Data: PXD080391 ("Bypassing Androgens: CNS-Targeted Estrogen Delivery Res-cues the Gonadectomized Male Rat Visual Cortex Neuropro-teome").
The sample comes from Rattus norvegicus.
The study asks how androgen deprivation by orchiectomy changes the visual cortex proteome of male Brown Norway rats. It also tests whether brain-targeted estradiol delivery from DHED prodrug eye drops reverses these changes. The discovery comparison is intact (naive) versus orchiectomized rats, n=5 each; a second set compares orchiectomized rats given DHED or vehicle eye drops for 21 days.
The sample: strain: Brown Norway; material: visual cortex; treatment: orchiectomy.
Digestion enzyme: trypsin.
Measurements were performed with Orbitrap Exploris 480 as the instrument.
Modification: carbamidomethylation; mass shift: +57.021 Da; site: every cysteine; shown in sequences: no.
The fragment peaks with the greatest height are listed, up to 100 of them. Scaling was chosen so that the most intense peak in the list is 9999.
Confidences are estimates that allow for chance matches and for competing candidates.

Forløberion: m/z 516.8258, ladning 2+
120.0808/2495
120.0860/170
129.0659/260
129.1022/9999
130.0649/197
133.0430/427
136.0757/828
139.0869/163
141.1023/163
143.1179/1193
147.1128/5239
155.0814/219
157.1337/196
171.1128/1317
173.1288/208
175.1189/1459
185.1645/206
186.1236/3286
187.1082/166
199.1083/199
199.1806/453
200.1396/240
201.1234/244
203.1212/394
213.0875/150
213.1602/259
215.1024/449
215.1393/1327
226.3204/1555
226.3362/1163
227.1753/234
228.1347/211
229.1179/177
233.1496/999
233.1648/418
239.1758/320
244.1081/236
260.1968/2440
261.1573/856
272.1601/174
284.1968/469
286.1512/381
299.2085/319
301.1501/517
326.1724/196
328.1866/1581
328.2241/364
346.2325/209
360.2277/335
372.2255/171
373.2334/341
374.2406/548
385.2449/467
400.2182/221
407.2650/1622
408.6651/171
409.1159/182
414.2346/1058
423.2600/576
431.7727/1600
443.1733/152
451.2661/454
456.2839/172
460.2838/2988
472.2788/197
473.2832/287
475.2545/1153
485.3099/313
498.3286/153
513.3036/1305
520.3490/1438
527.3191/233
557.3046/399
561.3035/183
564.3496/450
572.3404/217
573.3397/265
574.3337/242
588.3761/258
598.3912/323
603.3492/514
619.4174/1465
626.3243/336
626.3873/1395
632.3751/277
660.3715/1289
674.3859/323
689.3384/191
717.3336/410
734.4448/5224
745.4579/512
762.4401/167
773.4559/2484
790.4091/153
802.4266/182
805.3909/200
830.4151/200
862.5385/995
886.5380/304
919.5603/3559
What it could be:
- VATLLQLFK (confidence 0.95)
Chemical formula: C50H85N11O12 | Mass error: -0.8 ppm | Explained intensity: 34% | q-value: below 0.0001 | Observed mass: 1031.637 Da | Residues whose order the peaks leave open: V1-A2, L7-F8
Peak identities:
y1	147.1128
y3	407.2650
y7	862.5385
y7++	431.7727
b2	171.1128
b3	272.1601
b4	385.2449
b5	498.3286
b6	626.3873
b8	886.5380
y1-H2O	129.1022
y7-NH3++	423.2600
a2	143.1179
a6	598.3912
int(TLL)	328.2241
int(TLLQ)	456.2839
immonium F	120.0808